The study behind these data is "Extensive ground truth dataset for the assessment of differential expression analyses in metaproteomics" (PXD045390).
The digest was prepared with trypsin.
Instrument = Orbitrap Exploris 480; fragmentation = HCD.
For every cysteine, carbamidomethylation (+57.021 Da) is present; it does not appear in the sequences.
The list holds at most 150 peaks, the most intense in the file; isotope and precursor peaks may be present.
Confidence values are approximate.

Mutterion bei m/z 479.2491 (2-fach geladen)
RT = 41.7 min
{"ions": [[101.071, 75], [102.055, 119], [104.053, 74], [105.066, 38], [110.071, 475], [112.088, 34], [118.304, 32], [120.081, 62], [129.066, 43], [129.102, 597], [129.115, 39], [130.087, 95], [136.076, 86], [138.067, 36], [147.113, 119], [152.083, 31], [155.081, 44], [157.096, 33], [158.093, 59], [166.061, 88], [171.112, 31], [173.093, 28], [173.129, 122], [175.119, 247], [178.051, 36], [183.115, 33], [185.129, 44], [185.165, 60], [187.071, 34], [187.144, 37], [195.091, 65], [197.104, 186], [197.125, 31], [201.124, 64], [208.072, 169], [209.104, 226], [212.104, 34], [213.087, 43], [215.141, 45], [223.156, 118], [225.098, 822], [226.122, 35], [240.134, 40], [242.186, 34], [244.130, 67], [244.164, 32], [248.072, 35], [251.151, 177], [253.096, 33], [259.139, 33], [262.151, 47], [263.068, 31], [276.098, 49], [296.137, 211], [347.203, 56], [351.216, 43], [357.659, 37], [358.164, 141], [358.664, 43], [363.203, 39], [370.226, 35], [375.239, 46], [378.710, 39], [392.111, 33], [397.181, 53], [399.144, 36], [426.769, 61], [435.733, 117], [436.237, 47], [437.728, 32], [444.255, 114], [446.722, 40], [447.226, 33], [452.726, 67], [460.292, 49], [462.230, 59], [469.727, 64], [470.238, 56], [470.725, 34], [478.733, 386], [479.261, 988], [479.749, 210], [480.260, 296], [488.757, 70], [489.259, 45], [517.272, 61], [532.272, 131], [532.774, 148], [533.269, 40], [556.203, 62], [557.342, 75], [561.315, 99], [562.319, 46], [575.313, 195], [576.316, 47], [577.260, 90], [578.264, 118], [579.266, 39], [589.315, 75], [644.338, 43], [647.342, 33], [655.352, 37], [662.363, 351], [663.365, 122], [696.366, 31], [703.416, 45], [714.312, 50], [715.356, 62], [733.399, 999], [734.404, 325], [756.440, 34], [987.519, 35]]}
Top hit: SHATWLSR (confidence 99%)
Molecular formula: C42H64N14O12; Error: +0.9 ppm; Bonds covered: 7 of 7; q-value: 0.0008; Order taken from the database: none
Assignments:
m/z 110.071: immonium H
m/z 112.088: immonium R-NH3
m/z 129.115: immonium R
m/z 158.093: y1-NH3
m/z 175.119: y1
m/z 197.104: a2
m/z 225.098: b2
m/z 262.151: y2
m/z 296.137: b3
m/z 375.239: y3
m/z 397.181: b4
m/z 435.733: y7^2+
m/z 436.237: y7^2+ iso1
m/z 561.315: y4
m/z 562.319: y4 iso1
m/z 662.363: y5
m/z 663.365: y5 iso1
m/z 733.399: y6
m/z 734.404: y6 iso1